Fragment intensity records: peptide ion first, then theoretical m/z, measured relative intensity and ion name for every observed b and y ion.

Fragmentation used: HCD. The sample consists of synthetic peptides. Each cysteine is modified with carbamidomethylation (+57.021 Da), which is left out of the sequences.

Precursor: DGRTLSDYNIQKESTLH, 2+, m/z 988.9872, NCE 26
156.0768[85] <y1>
269.1608[27] <y2>
329.1568[9] <b3>
370.2085[12] <y3>
430.2045[6] <b4>
457.2405[28] <y4>
543.2885[8] <b5>
568.2725[4] <b10++>
586.2831[23] <y5>
630.3206[10] <b6>
696.3493[4] <b12++>
714.3781[17] <y6>
745.3475[73] <b7>
760.8706[17] <b13++>
804.3867[10] <b14++>
842.4366[18] <y7>
854.9105[12] <b15++>
902.9630[23] <y15++>
908.4108[12] <b8>
911.4525[62] <b16++>
931.4738[100] <y16++>
955.5208[6] <y8>
1022.4537[21] <b9>
1069.5636[6] <y9>
1135.5378[43] <b10>
1232.6270[30] <y10>
1263.5964[42] <b11>
1347.6539[4] <y11>
1391.6914[18] <b12>
1434.6859[4] <y12>
1520.7340[12] <b13>
1607.7660[3] <b14>
1708.8137[4] <b15>
1821.8977[13] <b16>

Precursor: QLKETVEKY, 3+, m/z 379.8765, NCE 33
182.0812[48] <y1>
242.1499[4] <b2>
269.6472[12] <y4++>
310.1761[100] <y2>
370.2449[5] <b3>
439.2187[70] <y3>
448.7398[10] <y7++>
478.7742[17] <b8++>
499.2875[6] <b4>
538.2871[29] <y4>
600.3351[3] <b5>
639.3348[9] <y5>
768.3774[6] <y6>

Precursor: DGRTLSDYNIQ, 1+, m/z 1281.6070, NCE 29
147.0764[1] <y1>
260.1605[2] <y2>
329.1568[7] <b3>
374.2034[1] <y3>
430.2045[4] <b4>
537.2667[1] <y4>
543.2885[2] <b5>
630.3206[11] <b6>
745.3475[100] <b7>
908.4108[3] <b8>
953.4575[1] <y8>
1022.4537[7] <b9>
1109.5586[3] <y9>
1135.5378[16] <b10>
1166.5801[67] <y10>